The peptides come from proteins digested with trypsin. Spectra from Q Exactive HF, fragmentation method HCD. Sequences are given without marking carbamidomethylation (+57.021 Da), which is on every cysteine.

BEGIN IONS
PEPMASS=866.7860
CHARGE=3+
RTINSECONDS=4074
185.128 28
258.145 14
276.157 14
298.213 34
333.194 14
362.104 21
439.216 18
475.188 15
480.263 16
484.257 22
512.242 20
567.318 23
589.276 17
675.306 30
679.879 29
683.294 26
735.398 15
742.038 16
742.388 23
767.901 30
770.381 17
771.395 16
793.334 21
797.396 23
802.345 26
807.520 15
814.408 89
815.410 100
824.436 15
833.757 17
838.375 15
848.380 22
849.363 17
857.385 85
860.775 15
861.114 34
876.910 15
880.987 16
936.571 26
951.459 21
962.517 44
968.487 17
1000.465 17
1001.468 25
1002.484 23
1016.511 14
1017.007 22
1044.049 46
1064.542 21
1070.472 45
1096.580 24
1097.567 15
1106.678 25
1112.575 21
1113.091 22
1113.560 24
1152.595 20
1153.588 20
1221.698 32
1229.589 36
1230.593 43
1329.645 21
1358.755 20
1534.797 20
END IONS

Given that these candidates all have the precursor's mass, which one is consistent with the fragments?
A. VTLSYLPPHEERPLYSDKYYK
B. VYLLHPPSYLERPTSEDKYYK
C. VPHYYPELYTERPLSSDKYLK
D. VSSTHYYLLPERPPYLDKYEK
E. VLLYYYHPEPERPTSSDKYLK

Answer: D
In terms of matched b and y ions, the counts are 0 for A, 0 for B, 0 for C, 17 for D and 0 for E.

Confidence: confident
Fragment assignments: 1044.049 = y16^2, 962.517 = y15^2, 861.114 = precursor-NH3^3, 675.306 = b6, 767.901 = y12^2, 567.318 = y4, 1017.007 = b17^2+i, 1064.542 = b9, 951.459 = b8, 1112.575 = y17^2, 1534.797 = y12, 1153.588 = b19-NH3^2, 1152.595 = y9, 512.242 = b5, 439.216 = y3, 833.757 = y20^3, 880.987 = y14^2, 860.775 = precursor-H2O^3, 824.436 = y13^2, 838.375 = b7, 276.157 = y2, 1016.511 = b17^2, 258.145 = y2-H2O